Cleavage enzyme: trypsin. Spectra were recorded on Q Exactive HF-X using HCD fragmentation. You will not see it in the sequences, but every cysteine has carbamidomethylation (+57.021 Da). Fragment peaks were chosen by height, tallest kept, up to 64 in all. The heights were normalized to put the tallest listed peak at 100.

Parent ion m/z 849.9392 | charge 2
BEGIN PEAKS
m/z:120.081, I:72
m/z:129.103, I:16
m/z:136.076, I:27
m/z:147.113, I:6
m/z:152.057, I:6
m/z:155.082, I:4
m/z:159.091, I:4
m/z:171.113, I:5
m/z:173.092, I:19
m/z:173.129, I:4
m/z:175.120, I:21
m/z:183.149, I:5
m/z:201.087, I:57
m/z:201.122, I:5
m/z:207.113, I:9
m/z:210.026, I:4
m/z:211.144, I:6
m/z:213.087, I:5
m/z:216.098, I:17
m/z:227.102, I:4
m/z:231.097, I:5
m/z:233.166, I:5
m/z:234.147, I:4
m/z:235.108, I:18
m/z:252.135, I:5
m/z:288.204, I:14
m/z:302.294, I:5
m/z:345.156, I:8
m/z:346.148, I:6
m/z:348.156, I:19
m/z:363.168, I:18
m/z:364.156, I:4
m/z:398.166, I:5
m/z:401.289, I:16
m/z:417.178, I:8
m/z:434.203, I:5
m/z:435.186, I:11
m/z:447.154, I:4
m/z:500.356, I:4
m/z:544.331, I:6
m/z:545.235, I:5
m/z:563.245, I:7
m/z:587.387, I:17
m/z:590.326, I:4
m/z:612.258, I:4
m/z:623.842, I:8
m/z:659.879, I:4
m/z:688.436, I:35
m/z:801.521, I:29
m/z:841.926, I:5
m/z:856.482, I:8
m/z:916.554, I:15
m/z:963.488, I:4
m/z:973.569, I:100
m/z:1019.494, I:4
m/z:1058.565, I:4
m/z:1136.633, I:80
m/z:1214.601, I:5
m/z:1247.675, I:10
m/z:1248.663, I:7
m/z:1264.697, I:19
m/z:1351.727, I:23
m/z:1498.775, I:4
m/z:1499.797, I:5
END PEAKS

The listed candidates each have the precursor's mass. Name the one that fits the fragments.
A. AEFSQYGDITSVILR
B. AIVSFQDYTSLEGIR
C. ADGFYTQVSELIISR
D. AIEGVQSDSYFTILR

AEFSQYGDITSVILR, labeled A.

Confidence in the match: firm, 99%
Fragment assignments: [(175.120, "y1+"), (288.204, "y2+"), (401.289, "y3+"), (500.356, "y4+"), (587.387, "y5+"), (688.436, "y6+"), (801.521, "y7+"), (916.554, "y8+"), (973.569, "y9+"), (1136.633, "y10+"), (1264.697, "y11+"), (1351.727, "y12+"), (1498.775, "y13+"), (201.087, "b2+"), (348.156, "b3+"), (435.186, "b4+"), (563.245, "b5+"), (1247.675, "y11-NH3+"), (623.842, "y11-H2O++"), (417.178, "b4-H2O+"), (545.235, "b5-H2O+"), (173.092, "a2+"), (207.113, "internal FS-CO"), (216.098, "internal SQ"), (235.108, "internal FS"), (345.156, "internal FSQ-H2O"), (363.168, "internal FSQ"), (120.081, "F immonium"), (136.076, "Y immonium")]